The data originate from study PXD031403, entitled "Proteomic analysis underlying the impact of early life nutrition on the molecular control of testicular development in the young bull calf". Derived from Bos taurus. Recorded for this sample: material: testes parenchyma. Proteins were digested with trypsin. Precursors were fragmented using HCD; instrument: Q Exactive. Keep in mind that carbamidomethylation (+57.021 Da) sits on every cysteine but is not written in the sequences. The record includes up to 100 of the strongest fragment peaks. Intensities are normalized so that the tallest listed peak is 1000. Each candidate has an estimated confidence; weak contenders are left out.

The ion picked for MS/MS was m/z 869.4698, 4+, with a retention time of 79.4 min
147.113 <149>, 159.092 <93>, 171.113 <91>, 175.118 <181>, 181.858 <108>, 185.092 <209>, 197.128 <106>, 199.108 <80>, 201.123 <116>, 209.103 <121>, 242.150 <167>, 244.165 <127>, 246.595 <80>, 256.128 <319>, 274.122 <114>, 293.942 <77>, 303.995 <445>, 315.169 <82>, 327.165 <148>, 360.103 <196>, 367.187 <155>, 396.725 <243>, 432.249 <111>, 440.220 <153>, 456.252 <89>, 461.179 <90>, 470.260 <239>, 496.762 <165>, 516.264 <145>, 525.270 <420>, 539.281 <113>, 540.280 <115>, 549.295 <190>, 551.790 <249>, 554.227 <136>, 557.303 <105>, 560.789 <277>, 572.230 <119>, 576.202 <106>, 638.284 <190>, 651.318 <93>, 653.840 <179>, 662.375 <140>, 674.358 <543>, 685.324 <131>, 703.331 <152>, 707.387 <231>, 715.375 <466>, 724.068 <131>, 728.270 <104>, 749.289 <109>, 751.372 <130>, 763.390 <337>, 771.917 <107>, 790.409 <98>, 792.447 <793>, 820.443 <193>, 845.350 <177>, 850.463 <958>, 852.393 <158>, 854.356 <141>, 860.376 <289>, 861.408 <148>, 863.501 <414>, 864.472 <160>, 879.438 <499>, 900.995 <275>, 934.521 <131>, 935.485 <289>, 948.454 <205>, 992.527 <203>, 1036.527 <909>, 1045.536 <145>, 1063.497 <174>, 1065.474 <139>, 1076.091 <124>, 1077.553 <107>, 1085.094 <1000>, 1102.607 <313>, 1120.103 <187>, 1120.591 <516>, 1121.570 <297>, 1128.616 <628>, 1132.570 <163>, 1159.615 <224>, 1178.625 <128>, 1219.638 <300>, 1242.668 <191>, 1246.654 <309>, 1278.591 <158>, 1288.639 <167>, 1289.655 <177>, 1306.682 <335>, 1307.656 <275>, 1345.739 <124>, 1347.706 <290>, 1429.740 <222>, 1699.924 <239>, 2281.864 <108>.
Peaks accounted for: {"y1 +R": 175.118, "y7": 792.447, "y7^2": 396.725, "y8 +A": 863.501, "y8^2": 432.249, "y9 +A": 934.521, "y11 +PA": 1102.607, "y12 +G": 1159.615, "y13 +S": 1246.654, "y14 +V": 1345.739, "y18": 1699.924, "y18^2": 850.463, "y19^2 +T": 900.995, "y23^2": 1085.094, "y24^2 +S": 1128.616, "b2 +AH": 209.103, "b7": 638.284, "b8 +L": 751.372, "b9 +Q": 879.438, "b9^2": 440.220, "b10 +L": 992.527, "b10^2": 496.762, "b11^2 +G": 525.270, "b12 +A": 1120.591, "b12^2": 560.789, "b13 +V": 1219.638, "b14 +S": 1306.682, "b14^2": 653.840, "y23-H2O^2": 1076.091, "y24-NH3^2": 1120.103, "b8-H2O^2": 367.187, "b9-H2O": 861.408, "b11-H2O^2": 516.264, "b12-H2O^2": 551.790, "b14-NH3": 1289.655, "b26-NH3^2": 1178.625, "int. LG": 171.113, "int. SP": 185.092, "int. TP": 199.108, "int. SL": 201.123, "int. LQ": 242.150, "int. SPA": 256.128, "int. GAVS": 315.169, "int. PGTLT": 470.260}
ID: AHSSPASLQLGAVSPGTLTPTGVVSGPAAAPAAQHLR - 99%
Elemental formula: C151H248N46O48; Backbone bonds with an ion: 19 of 36; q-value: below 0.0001; Measured neutral mass: 3473.850 Da; Order taken from the database: A1-H2, S3-S7, P15-L18, P20-V23, P27-A28, P31-L36
Likely also present: EFDPTITDASLSLSSR (2+, m/z 869.93): y5 549.295, b6 703.331, y10 1036.527, y13 1347.706